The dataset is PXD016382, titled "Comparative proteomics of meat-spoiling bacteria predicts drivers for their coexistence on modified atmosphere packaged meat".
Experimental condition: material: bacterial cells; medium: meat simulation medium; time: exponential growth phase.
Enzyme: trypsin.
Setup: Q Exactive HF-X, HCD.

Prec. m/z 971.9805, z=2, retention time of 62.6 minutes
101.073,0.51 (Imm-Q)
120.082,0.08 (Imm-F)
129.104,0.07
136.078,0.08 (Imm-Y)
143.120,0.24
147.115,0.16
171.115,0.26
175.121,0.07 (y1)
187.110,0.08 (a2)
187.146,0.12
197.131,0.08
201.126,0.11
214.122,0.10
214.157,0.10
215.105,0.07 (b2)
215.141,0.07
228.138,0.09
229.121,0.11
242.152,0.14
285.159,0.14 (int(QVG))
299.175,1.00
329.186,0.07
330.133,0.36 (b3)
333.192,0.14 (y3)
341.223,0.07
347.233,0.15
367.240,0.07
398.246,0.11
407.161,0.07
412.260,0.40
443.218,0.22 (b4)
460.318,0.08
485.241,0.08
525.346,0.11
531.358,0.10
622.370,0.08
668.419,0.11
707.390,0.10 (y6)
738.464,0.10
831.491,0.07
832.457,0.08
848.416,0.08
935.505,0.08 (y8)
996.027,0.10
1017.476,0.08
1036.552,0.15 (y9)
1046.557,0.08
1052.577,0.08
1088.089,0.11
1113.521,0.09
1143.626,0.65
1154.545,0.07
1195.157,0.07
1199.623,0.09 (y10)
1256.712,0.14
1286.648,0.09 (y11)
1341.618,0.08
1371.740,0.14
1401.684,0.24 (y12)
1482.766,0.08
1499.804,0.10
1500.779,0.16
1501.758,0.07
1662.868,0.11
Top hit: DVDLVDSYTDIFQVGTR
Certainty: high
Modified residues: none
Intensity explained: 27%
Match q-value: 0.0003